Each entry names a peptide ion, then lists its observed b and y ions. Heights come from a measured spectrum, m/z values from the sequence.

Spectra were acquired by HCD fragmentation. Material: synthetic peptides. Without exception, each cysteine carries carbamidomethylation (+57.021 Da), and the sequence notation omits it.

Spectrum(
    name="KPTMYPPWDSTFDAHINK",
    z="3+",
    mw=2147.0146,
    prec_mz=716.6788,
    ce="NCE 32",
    x=[621.307, 147.113, 844.431, 718.359, 764.365, 1147.538, 1032.511, 359.683, 261.156, 226.155, 511.299, 945.479, 697.363, 582.336, 374.240, 516.759, 1116.518, 1001.462, 1001.491, 327.203, 1333.617, 458.243, 473.243, 558.763, 815.412],
    intensity=[999, 360, 332, 317, 298, 277, 268, 260, 221, 211, 200, 190, 177, 171, 142, 118, 116, 110, 110, 92, 91, 88, 66, 62, 55],
    assignment=["b5", "y1", "y7", "b6", "y13++", "y10", "y9", "b6++", "y2", "b2", "y4", "y8", "y6", "y5", "y3", "y9++", "b9", "b17++", "b8", "b3", "y11", "b4", "y8++", "b9++", "b7"]
)

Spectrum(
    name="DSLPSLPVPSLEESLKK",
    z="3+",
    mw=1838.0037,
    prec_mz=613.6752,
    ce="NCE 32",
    x=[1030.578, 1226.699, 515.793, 762.438, 613.853, 203.066, 670.395, 147.113, 316.150, 733.409, 846.493, 933.525, 1129.646, 604.366, 475.324, 713.911, 275.208, 500.235],
    intensity=[999, 876, 674, 611, 568, 278, 200, 157, 137, 135, 102, 98, 77, 69, 66, 62, 49, 37],
    assignment=["y9", "y11", "y9++", "y14++", "y11++", "b2", "y12++", "y1", "b3", "y6", "y7", "y8", "y10", "y5", "y4", "y13++", "y2", "b5"]
)

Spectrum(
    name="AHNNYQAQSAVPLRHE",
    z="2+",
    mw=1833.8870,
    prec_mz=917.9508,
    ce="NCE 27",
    x=[651.357, 1184.544, 209.103, 813.903, 1107.591, 908.495, 882.432, 844.424, 1235.649, 600.253, 728.311, 750.426, 1036.553, 927.407, 323.146, 799.348, 437.189, 1626.798, 1085.476, 285.119, 1512.755, 821.463, 1398.712, 441.220, 775.895, 1014.439, 1550.782, 554.299, 554.305, 1394.681, 699.860, 756.881],
    intensity=[999, 451, 278, 277, 184, 182, 165, 162, 145, 134, 128, 122, 117, 113, 110, 100, 92, 91, 86, 82, 68, 63, 63, 62, 50, 38, 25, 17, 17, 13, 13, 10],
    assignment=["y5", "b11", "b2", "y14++", "y10", "y8", "y15++", "b15++", "y11", "b5", "b6", "y6", "y9", "b8", "b3", "b7", "b4", "y14", "b10", "y2", "y13", "y7", "y12", "y3", "b14++", "b9", "b14", "y10++", "y4", "b13", "y12++", "y13++"]
)

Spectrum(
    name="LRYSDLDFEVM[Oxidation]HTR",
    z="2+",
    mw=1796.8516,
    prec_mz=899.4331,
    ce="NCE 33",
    x=[635.315, 863.426, 175.119, 935.440, 1139.537, 270.192, 1163.551, 413.226, 1238.605, 276.167, 659.329, 1528.674, 1050.467, 1010.494, 520.288, 560.261, 748.399, 1385.641, 764.840, 812.377, 1278.578, 788.372, 1365.610, 433.256, 468.224, 761.853, 570.272],
    intensity=[999, 985, 297, 293, 217, 198, 179, 134, 103, 102, 91, 64, 61, 48, 44, 35, 32, 31, 31, 28, 27, 24, 23, 20, 18, 16, 15],
    assignment=["b5", "b7", "y1", "y7", "b9", "b2", "y9", "y3", "b10", "y2", "y5", "y12", "y8", "b8", "b4", "y4", "b6", "b11", "y12++", "b13++", "y10", "y6", "y11", "b3", "y7++", "b12++", "b9++"]
)

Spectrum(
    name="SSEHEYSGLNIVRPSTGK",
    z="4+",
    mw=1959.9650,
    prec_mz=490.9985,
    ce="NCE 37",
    x=[744.436, 147.113, 486.285, 372.722, 570.215, 971.563, 204.134, 429.264, 645.368, 489.267, 857.520, 877.332, 441.173, 553.293, 175.071, 733.279, 305.182, 571.338, 323.188, 1228.701, 614.854, 625.318, 696.386],
    intensity=[999, 707, 576, 475, 430, 422, 421, 405, 373, 351, 291, 221, 202, 187, 159, 150, 146, 136, 110, 109, 106, 90, 88],
    assignment=["y7", "y1", "y9++", "y7++", "b5", "y9", "y2", "y8++", "y6", "y5", "y8", "b8", "b4", "y15+++", "b2", "b6", "y3", "y11++", "y6++", "y12", "y12++", "y17+++", "y13++"]
)

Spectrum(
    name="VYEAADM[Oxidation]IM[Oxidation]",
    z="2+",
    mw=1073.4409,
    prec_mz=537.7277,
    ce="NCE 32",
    x=[166.053, 279.137, 263.139, 909.402, 426.173, 392.182, 649.283, 541.200, 812.316, 683.274, 612.237],
    intensity=[999, 274, 187, 153, 64, 51, 48, 40, 30, 29, 25],
    assignment=["y1", "y2", "b2", "b8", "y3", "b3", "b6", "y4", "y7", "y6", "y5"]
)

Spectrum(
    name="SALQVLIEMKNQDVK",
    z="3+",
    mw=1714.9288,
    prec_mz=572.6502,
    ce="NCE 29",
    x=[658.866, 779.437, 722.895, 609.332, 246.181, 159.076, 991.488, 552.790, 1104.572, 862.445, 1217.656, 147.113, 272.160, 603.310, 731.405, 400.219, 1316.724, 499.287, 814.956, 431.726, 361.208, 489.267, 366.206],
    intensity=[999, 696, 653, 577, 509, 507, 412, 331, 294, 233, 220, 206, 194, 178, 162, 76, 72, 69, 66, 66, 51, 21, 14],
    assignment=["y11++", "y13++", "y12++", "y10++", "y2", "b2", "y8", "y9++", "y9", "y7", "y10", "y1", "b3", "y5", "y6", "b4", "y11", "b5", "y14++", "y7++", "y3", "y4", "y6++"]
)